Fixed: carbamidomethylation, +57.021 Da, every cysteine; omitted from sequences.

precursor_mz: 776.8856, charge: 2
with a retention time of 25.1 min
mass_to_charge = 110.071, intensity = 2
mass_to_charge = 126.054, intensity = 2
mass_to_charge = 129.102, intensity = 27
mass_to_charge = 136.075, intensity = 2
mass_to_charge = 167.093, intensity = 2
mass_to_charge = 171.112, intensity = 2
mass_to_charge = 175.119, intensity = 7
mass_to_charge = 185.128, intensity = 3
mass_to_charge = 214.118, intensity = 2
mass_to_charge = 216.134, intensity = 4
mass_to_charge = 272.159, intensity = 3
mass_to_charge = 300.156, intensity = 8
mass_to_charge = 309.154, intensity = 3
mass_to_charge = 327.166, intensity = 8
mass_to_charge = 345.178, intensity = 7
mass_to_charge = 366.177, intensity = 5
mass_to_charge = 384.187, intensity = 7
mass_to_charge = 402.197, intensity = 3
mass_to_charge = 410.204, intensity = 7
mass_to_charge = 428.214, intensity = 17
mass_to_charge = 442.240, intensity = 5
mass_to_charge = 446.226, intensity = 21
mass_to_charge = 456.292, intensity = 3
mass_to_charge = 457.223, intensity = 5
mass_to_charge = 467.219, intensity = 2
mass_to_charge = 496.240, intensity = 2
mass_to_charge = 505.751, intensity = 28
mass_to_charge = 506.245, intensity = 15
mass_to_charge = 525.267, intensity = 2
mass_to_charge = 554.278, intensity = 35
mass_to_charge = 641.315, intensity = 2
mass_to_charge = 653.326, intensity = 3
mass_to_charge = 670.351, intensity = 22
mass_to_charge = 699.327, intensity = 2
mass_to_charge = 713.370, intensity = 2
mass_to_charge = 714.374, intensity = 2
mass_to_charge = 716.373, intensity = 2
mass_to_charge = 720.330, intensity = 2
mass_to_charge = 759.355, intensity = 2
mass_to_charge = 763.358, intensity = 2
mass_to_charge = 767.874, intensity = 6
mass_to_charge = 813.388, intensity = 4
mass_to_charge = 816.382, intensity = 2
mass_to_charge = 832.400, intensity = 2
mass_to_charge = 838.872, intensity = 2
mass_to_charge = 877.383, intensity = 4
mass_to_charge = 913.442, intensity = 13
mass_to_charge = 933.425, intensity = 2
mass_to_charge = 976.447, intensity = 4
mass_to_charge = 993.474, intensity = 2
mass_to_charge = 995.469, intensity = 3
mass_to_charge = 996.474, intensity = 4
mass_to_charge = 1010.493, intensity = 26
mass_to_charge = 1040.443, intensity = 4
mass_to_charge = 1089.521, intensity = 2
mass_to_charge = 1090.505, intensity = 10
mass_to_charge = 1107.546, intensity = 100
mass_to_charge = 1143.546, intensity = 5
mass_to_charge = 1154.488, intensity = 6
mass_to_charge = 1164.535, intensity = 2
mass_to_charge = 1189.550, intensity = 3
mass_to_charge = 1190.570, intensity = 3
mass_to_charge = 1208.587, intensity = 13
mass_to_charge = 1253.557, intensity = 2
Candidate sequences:
  ESKTPPPYSVYER: 0.99
Theoretical neutral mass: 1551.7569 Da
Precursor mass error: -0.2 ppm
Bond coverage: 8 of 12
Stretches of unproven order: E1-K3, S9-V10, Y11-E12
Explained peaks: 136.075 = immonium Y, 175.119 = y1+, 216.134 = internal SK, 327.166 = b3-H2O+, 345.178 = b3+, 428.214 = b4-H2O+, 446.226 = b4+, 457.223 = y7++, 467.219 = y3+, 505.751 = y8++, 525.267 = b5-H2O+, 554.278 = y9++, 653.326 = y5+, 767.874 = precursor-H2O++, 816.382 = y6+, 913.442 = y7+, 993.474 = y8-NH3+, 1010.493 = y8+, 1107.546 = y9+, 1190.570 = y10-H2O+, 1208.587 = y10+

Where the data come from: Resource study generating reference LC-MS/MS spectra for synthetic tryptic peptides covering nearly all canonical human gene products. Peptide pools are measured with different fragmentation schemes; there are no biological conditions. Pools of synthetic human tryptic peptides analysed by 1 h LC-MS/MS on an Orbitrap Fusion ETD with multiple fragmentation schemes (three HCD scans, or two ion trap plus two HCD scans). Tandem mass spectra were obtained by HCD. No biological sample was used; the peptides were synthesised.